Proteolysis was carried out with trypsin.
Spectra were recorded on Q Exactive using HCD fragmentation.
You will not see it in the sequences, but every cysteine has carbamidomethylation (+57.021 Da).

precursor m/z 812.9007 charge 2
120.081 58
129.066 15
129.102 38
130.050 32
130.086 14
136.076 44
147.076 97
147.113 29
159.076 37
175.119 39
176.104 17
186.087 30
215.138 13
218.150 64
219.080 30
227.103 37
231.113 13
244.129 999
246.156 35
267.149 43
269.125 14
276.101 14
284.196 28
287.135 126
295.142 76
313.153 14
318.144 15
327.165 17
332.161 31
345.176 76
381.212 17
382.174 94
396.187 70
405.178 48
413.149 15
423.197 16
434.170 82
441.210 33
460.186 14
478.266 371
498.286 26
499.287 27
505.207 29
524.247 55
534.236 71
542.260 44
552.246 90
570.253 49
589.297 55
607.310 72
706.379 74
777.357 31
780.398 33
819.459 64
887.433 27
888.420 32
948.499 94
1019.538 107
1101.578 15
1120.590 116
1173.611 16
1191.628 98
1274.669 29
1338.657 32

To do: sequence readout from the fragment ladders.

Precursor: m/z 812.9007; charge: 2+; neutral mass: 1623.787 Da.

Starting from water plus a proton (19.018), the y series reads from the C-terminus:
y1 147.113: +128.095 = K
y2 218.150: +71.037 = A
y3 381.212: +163.062 = Y
y4 478.266: +97.054 = P
y5 607.310: +129.044 = E
y6 706.379: +99.069 = V
y7 819.459: +113.080 = L/I
y8 948.499: +129.040 = E
y9 1019.538: +71.039 = A
y10 1120.590: +101.052 = T
y11 1191.628: +71.038 = A
y12 1338.657: +147.029 = M(+15.99)
Remaining mass between the last y ion and MH+: 286.14 = a stretch that the mass alone does not identify

b series read N-terminus first; origin at a proton (1.007):
b2 159.076: +158.069 = a mass that would fit A + S, or G + T
b3 287.135: +128.059 = Q
b4 434.170: +147.035 = M(+15.99)
b5 505.207: +71.037 = A

From these steps alone: [158.069 Da]QM[+15.9949]ATAELVEPYAK. Any L could be I.

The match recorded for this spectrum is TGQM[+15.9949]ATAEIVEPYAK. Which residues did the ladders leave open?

TG accounts for the 158.069 gap (calc. 158.069).
Whole peptide: calculated 1623.781 Da, measured 1623.787.

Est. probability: 99%
Annotation: 129.102 = y_1-H2O, 130.086 = y_1-NH3, 136.076 = immonium Y, 147.113 = y_1, 159.076 = b_2, 218.150 = y_2, 244.129 = internal ATA, 269.125 = b_3-H2O, 287.135 = b_3, 332.161 = internal PYA, 381.212 = y_3, 434.170 = b_4, 441.210 = b_5-CH4SO, 478.266 = y_4, 505.207 = b_5, 542.260 = b_6-CH4SO, 589.297 = y_5-H2O, 607.310 = y_5, 706.379 = y_6, 819.459 = y_7, 948.499 = y_8, 1019.538 = y_9, 1120.590 = y_10, 1173.611 = y_11-H2O, 1191.628 = y_11, 1274.669 = y_12-CH4SO, 1338.657 = y_12